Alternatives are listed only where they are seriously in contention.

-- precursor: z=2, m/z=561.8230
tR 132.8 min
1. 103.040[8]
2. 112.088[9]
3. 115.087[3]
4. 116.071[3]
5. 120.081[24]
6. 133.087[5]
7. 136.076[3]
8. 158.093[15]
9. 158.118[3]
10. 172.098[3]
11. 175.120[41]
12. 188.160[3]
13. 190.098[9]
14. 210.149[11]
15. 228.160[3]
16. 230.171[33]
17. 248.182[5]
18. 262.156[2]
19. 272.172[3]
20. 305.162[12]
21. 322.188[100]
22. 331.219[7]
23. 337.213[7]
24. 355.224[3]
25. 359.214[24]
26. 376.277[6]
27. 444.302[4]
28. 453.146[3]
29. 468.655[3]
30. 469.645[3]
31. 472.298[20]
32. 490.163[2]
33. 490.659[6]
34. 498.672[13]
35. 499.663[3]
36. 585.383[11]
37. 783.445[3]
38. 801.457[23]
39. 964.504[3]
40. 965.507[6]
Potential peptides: {"[TMT6plex]-ELLTDFR": "high"}
PTMs: a TMT 6/10/11-plex tag on the N-terminus
Molecular formula: C48[13C]4H84N11[15N]O15
Calculated monoisotopic mass: 1121.6284 Da
Error: +2.7 ppm
Share of listed intensity explained: 73%
Taxon: Mus musculus
Order taken from the database: T4-D5
Fragment assignments:
112.088,Imm-R-NH3
120.081,Imm-F
158.093,y1-NH3
175.120,y1
230.171,intact tag
305.162,y2-NH3
322.188,y2
331.219,a1
359.214,b1
444.302,a2
472.298,b2
585.383,b3
783.445,b5-H2O
801.457,b5

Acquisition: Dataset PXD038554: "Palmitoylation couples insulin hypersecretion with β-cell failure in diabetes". The sample comes from Mus musculus. The sample: material: pancreatic islets; extract: acyl-RAC palmitoylated protein enrichment. Enzymatic digestion was performed using trypsin. Instrument | Q Exactive HF.